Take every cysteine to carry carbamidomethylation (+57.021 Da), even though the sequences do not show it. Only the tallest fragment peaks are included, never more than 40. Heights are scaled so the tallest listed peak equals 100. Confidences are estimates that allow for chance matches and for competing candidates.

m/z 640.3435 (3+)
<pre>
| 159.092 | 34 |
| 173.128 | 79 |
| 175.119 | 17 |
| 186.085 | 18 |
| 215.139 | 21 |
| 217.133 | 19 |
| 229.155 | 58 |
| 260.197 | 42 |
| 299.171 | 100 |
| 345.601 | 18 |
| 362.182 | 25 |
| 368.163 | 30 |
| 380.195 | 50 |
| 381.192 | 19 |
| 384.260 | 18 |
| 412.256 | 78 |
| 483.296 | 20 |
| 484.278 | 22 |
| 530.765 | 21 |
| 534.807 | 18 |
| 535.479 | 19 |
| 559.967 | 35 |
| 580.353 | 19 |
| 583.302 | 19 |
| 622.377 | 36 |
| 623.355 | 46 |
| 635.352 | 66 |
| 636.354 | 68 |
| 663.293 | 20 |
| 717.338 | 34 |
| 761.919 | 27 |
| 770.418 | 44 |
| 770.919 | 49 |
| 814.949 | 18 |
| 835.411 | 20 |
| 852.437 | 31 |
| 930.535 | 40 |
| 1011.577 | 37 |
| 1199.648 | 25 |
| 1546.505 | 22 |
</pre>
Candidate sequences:
1. ELHPFDLHAMQNIILK - 90%
PTMs: none
Chemical formula: C88H139N23O23S
Theoretical neutral mass: 1918.0135 Da
Matched intensity: 28%
Backbone bonds with an ion: 6 of 15
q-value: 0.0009
Protein's organism: Homo sapiens
Neutral mass: 1918.009 Da
Residues the ladder does not order: E1-H3, P4-L7, M10-N12, L15-K16
Assigned peaks: 215.139: a2 | 260.197: y2 | 362.182: b3-H2O | 380.195: b3 | 530.765: b9(2+) | 717.338: b12(2+) | 761.919: y13-NH3(2+) | 770.418: y13(2+) | 770.919: y13(2+) isotope | 852.437: b7 | 930.535: y8

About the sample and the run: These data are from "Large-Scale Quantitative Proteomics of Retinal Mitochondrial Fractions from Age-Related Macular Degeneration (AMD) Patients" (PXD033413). Derived from Homo sapiens. Experimental condition: material: retinal pigment epithelium, organelle-enriched fraction; clinical group: no AMD (Minnesota Grading System stage 1). Proteolysis: trypsin. Run on Orbitrap Fusion Lumos.